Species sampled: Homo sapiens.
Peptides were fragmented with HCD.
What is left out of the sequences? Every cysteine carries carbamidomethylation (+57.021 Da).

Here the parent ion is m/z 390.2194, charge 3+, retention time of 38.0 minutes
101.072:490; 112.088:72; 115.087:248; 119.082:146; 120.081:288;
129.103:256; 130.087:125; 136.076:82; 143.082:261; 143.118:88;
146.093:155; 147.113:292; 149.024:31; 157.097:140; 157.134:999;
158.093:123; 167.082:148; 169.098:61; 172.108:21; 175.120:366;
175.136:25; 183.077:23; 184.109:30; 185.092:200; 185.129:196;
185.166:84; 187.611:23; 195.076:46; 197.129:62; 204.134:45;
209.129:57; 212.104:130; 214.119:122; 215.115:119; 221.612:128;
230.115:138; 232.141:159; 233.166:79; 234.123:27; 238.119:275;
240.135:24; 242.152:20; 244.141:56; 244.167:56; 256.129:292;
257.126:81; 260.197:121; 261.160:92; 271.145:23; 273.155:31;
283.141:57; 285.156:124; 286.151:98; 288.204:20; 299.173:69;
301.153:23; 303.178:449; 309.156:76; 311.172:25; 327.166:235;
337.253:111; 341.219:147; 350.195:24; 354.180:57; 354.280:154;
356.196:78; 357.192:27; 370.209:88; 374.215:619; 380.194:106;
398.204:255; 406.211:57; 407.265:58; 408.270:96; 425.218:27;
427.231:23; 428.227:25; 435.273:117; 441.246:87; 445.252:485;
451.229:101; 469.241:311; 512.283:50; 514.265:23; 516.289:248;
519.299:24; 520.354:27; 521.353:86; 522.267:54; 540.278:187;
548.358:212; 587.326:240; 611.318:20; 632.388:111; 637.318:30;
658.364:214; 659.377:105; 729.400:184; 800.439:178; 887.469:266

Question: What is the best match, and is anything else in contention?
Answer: AIPSAAAAAAAAGR [99%]

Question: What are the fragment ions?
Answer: a2 at 157.134 | y4 at 374.215 | y5 at 445.252 | y3 at 303.178 | y1 at 175.120 | int PSAAAA at 469.241 | int PSA at 256.129 | int PSA-H2O at 238.119 | y11 at 887.469 | int PSAAA at 398.204 | y6 at 516.289 | y7 at 587.326 | int PSAA at 327.166 | y8 at 658.364 | b2 at 185.129 | y9 at 729.400 | y10 at 800.439 | y2 at 232.141 | int SAA at 230.115 | int SAA-H2O at 212.104 | int AAAA at 285.156 | y1-NH3 at 158.093 | int AAA at 214.119 | y2-NH3 at 215.115 | y3-NH3 at 286.151 | R-NH3 immonium at 112.088 | y4-NH3 at 357.192 | y5-NH3 at 428.227 | int SAAA at 301.153 | y4++ at 187.611

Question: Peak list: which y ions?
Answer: y1, y2, y3, y4, y5, y6, y7, y8, y9, y10 and y11.

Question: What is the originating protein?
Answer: Polypyrimidine tract-binding protein 1 (PTBP1, P26599), residues 338 to 351.

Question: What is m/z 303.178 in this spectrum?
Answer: The peak at m/z 303.178 belongs to y3, i.e. the last 3 residues (AGR), charge 1+.